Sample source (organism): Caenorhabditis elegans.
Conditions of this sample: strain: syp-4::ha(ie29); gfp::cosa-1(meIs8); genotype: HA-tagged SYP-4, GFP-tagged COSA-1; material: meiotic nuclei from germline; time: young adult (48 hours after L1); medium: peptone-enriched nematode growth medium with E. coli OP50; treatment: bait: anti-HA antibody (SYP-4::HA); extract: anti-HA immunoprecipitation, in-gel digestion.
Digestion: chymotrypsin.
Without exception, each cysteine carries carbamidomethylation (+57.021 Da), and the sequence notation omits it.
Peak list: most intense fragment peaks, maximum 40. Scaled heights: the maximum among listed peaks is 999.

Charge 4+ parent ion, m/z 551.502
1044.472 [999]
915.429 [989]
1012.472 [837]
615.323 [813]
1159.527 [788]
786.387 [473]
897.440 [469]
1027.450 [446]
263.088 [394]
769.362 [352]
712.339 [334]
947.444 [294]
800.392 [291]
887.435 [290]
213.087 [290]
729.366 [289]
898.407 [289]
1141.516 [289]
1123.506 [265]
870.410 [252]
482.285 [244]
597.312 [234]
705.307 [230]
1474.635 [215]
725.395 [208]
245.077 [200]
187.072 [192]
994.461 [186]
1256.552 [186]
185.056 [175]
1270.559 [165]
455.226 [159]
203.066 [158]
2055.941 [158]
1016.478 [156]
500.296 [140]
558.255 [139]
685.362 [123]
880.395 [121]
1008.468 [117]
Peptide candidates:
  KRGASDNGEEPDNKKAAGDDE | almost certain
Explained intensity: 79%
From protein: Acidic leucine-rich nuclear phosphoprotein 32-related protein 1 (F33H2.3, O62220)
Position in protein: 209-229
Ions assigned:
185.06,internal-SD-H2O
187.07,internal-GE
203.07,internal-SD
213.09,internal-PD
245.08,y2-H2O
263.09,y2
455.23,internal-PDNK
482.29,b5-H2O
500.30,b5
597.31,b6-H2O
615.32,b6
705.31,y7
712.34,b7-NH3
729.37,b7
769.36,b8-NH3
786.39,b8
887.44,a9
898.41,b9-NH3
915.43,b9
947.44,y9
1016.48,a10
1027.45,b10-NH3
1044.47,b10
1123.51,b11-H2O
1141.52,b11
1159.53,y11
1256.55,b12
1270.56,y12-H2O
1474.64,y14
2055.94,b20